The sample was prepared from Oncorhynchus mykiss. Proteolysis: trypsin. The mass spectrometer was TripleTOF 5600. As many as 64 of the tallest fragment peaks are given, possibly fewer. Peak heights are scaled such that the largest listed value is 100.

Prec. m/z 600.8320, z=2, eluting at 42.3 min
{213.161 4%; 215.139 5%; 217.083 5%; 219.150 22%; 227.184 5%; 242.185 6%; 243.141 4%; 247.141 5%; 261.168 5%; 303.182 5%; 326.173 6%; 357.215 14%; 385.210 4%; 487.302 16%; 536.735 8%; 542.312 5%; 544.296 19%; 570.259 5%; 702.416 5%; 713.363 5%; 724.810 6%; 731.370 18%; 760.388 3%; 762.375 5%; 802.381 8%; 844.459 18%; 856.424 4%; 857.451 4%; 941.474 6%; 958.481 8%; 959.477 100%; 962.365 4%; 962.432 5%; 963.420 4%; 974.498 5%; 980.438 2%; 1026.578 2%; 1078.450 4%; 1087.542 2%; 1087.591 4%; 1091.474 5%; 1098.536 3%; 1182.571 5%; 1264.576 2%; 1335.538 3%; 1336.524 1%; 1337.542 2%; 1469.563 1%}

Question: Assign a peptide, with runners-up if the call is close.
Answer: IKDLEDALQR - confident

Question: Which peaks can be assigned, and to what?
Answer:
- 303.182: y2
- 487.302: y4
- 731.370: y6
- 844.459: y7
- 959.477: y8
- 1087.591: y9
- 544.296: y9++
- 242.185: b2
- 357.215: b3
- 713.363: y6-H2O
- 941.474: y8-H2O

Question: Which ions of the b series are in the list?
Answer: b2 and b3.

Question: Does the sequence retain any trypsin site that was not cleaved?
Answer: Yes, 1: after K2.